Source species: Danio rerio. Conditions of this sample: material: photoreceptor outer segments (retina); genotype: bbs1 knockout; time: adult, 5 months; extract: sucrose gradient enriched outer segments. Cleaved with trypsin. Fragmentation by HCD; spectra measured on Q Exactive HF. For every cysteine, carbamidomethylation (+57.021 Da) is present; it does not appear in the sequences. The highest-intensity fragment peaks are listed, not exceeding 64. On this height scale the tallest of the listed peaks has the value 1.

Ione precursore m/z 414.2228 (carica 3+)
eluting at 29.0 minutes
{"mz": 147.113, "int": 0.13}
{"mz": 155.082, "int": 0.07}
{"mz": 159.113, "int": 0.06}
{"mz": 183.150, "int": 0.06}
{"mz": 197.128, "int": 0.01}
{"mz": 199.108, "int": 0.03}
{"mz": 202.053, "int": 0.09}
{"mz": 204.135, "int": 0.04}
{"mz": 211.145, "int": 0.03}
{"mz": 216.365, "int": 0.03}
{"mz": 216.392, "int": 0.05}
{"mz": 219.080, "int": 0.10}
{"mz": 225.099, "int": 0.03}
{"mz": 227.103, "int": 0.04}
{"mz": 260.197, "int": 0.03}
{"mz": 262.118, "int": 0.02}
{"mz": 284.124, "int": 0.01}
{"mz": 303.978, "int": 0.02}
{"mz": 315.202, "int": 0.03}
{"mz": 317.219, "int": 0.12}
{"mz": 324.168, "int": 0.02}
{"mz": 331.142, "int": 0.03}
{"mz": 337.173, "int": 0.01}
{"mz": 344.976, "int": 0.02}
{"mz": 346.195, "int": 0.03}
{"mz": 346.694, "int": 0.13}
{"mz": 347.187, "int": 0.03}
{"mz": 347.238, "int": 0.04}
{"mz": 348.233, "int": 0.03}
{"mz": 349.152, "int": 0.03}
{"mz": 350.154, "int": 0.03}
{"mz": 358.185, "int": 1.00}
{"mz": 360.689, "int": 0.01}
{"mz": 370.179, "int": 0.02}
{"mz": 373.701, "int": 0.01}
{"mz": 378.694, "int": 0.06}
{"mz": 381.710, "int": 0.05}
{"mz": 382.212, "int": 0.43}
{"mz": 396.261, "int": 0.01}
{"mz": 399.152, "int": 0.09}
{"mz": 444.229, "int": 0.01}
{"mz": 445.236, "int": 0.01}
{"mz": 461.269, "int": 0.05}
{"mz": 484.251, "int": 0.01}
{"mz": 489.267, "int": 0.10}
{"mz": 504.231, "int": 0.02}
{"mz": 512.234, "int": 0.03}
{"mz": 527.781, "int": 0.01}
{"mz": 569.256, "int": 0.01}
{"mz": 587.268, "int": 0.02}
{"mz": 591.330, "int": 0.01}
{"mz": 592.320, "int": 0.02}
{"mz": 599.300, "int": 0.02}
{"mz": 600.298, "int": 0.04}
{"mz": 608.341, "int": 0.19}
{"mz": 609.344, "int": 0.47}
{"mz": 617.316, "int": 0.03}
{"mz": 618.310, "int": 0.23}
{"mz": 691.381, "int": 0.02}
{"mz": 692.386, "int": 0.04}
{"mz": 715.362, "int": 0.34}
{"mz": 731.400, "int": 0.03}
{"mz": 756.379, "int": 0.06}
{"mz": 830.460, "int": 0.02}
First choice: SVSHVIEEGGVK
Assignment confidence: strong, 90%
Mods: none
Molecular formula: C53H89N15O19
Calculated mass: 1239.6459 Da
Explained intensity: 13%
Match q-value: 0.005
Neutral mass: 1239.647 Da
Order not fixed by the main ion series: S1-V2, S3-H4, E8-V11
Identified fragments:
{"mz": 147.113, "int": 0.13} "y1"
{"mz": 155.082, "int": 0.07} "?"
{"mz": 159.113, "int": 0.06} "a2"
{"mz": 183.150, "int": 0.06} "?"
{"mz": 197.128, "int": 0.01} "?"
{"mz": 199.108, "int": 0.03} "?"
{"mz": 202.053, "int": 0.09} "?"
{"mz": 204.135, "int": 0.04} "?"
{"mz": 211.145, "int": 0.03} "?"
{"mz": 216.365, "int": 0.03} "?"
{"mz": 216.392, "int": 0.05} "?"
{"mz": 219.080, "int": 0.10} "?"
{"mz": 225.099, "int": 0.03} "?"
{"mz": 227.103, "int": 0.04} "?"
{"mz": 260.197, "int": 0.03} "?"
{"mz": 262.118, "int": 0.02} "?"
{"mz": 284.124, "int": 0.01} "?"
{"mz": 303.978, "int": 0.02} "?"
{"mz": 315.202, "int": 0.03} "?"
{"mz": 317.219, "int": 0.12} "?"
{"mz": 324.168, "int": 0.02} "?"
{"mz": 331.142, "int": 0.03} "?"
{"mz": 337.173, "int": 0.01} "?"
{"mz": 344.976, "int": 0.02} "?"
{"mz": 346.195, "int": 0.03} "?"
{"mz": 346.694, "int": 0.13} "?"
{"mz": 347.187, "int": 0.03} "?"
{"mz": 347.238, "int": 0.04} "?"
{"mz": 348.233, "int": 0.03} "?"
{"mz": 349.152, "int": 0.03} "?"
{"mz": 350.154, "int": 0.03} "?"
{"mz": 358.185, "int": 1.00} "?"
{"mz": 360.689, "int": 0.01} "?"
{"mz": 370.179, "int": 0.02} "?"
{"mz": 373.701, "int": 0.01} "?"
{"mz": 378.694, "int": 0.06} "?"
{"mz": 381.710, "int": 0.05} "?"
{"mz": 382.212, "int": 0.43} "?"
{"mz": 396.261, "int": 0.01} "?"
{"mz": 399.152, "int": 0.09} "?"
{"mz": 444.229, "int": 0.01} "?"
{"mz": 445.236, "int": 0.01} "?"
{"mz": 461.269, "int": 0.05} "?"
{"mz": 484.251, "int": 0.01} "?"
{"mz": 489.267, "int": 0.10} "y5"
{"mz": 504.231, "int": 0.02} "?"
{"mz": 512.234, "int": 0.03} "?"
{"mz": 527.781, "int": 0.01} "y10²⁺"
{"mz": 569.256, "int": 0.01} "?"
{"mz": 587.268, "int": 0.02} "?"
{"mz": 591.330, "int": 0.01} "?"
{"mz": 592.320, "int": 0.02} "?"
{"mz": 599.300, "int": 0.02} "?"
{"mz": 600.298, "int": 0.04} "y6-H2O"
{"mz": 608.341, "int": 0.19} "?"
{"mz": 609.344, "int": 0.47} "?"
{"mz": 617.316, "int": 0.03} "?"
{"mz": 618.310, "int": 0.23} "y6"
{"mz": 691.381, "int": 0.02} "?"
{"mz": 692.386, "int": 0.04} "?"
{"mz": 715.362, "int": 0.34} "?"
{"mz": 731.400, "int": 0.03} "y7"
{"mz": 756.379, "int": 0.06} "?"
{"mz": 830.460, "int": 0.02} "y8"